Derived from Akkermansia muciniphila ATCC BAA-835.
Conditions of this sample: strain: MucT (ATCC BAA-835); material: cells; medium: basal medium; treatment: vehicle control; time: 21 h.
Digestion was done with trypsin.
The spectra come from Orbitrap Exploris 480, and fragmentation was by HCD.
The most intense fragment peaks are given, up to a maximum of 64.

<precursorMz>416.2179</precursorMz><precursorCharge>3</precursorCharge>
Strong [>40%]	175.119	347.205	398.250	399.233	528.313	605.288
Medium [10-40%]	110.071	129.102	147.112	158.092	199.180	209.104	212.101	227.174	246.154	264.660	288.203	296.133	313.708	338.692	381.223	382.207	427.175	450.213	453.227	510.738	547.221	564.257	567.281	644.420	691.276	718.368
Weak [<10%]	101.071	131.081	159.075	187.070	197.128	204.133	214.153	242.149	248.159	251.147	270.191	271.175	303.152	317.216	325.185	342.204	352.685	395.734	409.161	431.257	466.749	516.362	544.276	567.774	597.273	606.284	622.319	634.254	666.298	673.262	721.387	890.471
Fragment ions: y1 +R 175.119, y8^2+ 453.227, y9^2+ +D 510.738, y10^2+ +L 567.281, b2 +LL 227.174, b3 +D 342.204, y1-17 158.092, a2 199.180
Sequences that fit:
  LLDSGSRDEVR (confidence 0.90)
Modified residues: none
Elemental formula: C50H87N17O20
Calculated mass: 1245.6313 Da
Share of listed intensity explained: 20%
Cleavages seen: 4 of 10
Taxon: Akkermansia muciniphila
Order not shown by the fragments: S4-V10